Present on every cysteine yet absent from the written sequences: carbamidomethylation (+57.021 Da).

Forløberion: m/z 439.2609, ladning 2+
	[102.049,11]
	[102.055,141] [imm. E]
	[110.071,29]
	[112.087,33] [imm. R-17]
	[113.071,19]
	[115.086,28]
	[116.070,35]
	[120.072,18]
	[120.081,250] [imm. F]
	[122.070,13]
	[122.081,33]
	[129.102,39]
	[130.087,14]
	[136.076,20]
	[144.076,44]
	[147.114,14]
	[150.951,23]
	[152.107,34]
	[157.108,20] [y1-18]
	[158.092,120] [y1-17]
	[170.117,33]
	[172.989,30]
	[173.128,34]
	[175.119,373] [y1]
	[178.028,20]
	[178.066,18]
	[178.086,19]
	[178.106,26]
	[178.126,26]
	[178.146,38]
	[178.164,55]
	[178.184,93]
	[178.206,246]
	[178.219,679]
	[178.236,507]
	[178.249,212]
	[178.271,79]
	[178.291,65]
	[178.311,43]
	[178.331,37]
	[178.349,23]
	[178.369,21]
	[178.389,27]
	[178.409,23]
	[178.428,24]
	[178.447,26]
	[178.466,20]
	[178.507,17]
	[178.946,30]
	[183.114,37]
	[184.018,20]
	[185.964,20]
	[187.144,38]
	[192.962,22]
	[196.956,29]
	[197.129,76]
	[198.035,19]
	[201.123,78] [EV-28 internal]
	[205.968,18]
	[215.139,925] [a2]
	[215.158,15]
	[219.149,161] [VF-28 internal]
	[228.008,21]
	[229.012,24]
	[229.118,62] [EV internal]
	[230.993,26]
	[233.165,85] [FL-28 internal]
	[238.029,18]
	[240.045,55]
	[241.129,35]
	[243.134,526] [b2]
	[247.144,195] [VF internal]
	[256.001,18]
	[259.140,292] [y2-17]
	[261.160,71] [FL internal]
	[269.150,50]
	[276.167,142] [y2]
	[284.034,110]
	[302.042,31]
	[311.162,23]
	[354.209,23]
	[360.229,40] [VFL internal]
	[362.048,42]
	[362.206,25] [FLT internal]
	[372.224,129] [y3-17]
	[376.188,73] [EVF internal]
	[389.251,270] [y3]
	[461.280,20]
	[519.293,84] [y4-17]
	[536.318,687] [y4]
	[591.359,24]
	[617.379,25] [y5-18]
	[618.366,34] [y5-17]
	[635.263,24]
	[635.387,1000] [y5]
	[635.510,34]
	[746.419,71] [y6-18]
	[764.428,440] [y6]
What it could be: {"LEVFLTR": 0.99}
Mods: none; Precursor mass error: +0.4 ppm; Bonds covered: 6 of 6; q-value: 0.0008; Residues whose order the peaks leave open: none

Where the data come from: organism=Arabidopsis thaliana. The protease used was trypsin. Ion dissociation was performed by HCD.